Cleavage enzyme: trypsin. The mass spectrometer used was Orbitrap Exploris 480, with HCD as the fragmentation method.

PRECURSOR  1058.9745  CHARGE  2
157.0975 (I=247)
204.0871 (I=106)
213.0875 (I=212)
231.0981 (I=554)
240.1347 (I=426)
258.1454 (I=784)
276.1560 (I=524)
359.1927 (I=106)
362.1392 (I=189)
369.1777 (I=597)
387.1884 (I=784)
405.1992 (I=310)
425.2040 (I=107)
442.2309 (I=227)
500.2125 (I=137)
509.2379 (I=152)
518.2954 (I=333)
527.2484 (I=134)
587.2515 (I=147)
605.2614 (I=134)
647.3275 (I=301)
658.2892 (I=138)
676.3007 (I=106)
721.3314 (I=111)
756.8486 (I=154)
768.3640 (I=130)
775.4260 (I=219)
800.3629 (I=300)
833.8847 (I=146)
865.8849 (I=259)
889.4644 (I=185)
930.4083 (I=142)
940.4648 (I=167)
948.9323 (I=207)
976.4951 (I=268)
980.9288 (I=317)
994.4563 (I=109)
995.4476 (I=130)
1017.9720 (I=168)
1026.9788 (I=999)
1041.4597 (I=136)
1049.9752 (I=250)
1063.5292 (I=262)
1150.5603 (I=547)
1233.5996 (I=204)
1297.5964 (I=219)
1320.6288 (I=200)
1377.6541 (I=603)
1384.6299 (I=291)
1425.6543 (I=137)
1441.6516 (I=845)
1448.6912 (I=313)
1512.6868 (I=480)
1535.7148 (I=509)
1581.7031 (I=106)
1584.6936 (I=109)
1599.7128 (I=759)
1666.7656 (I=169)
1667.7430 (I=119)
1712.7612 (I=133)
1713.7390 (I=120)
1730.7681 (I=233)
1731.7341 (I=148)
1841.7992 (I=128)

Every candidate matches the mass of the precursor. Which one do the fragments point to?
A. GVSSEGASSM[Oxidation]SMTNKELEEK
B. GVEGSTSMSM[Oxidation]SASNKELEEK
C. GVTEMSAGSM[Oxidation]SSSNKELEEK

Option C, GVTEMSAGSM[Oxidation]SSSNKELEEK. Tally of matched b and y ions: 9 for A, 10 for B and 27 for C.

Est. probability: 0.99
Annotation: y2 276.1560, y3 405.1992, y5 647.3275, y6 775.4260, y7 889.4644, y8 976.4951, y9 1063.5292, y10 1150.5603, y11 1297.5964, y12 1384.6299, y13 1441.6516, y13^2+ 721.3314, y14 1512.6868, y14^2+ 756.8486, y15 1599.7128, y15^2+ 800.3629, y16 1730.7681, y16^2+ 865.8849, y17^2+ 930.4083, y18^2+ 980.9288, b2 157.0975, b3 258.1454, b4 387.1884, b6 605.2614, b7 676.3007, b17 1712.7612, b18 1841.7992, y11-64 1233.5996, y12-64 1320.6288, y13-64 1377.6541, y14-64 1448.6912, y15-64 1535.7148, y15-18 1581.7031, y15-64^2+ 768.3640, y16-64 1666.7656, y16-17 1713.7390, y16-64^2+ 833.8847, y18-64^2+ 948.9323, b3-18 240.1347, b4-18 369.1777, b6-18 587.2515, b7-18 658.2892, a4 359.1927, precursor-64^2+ 1026.9788, precursor-18^2+ 1049.9752, internal TE-18 213.0875, internal TE 231.0981, internal TEM 362.1392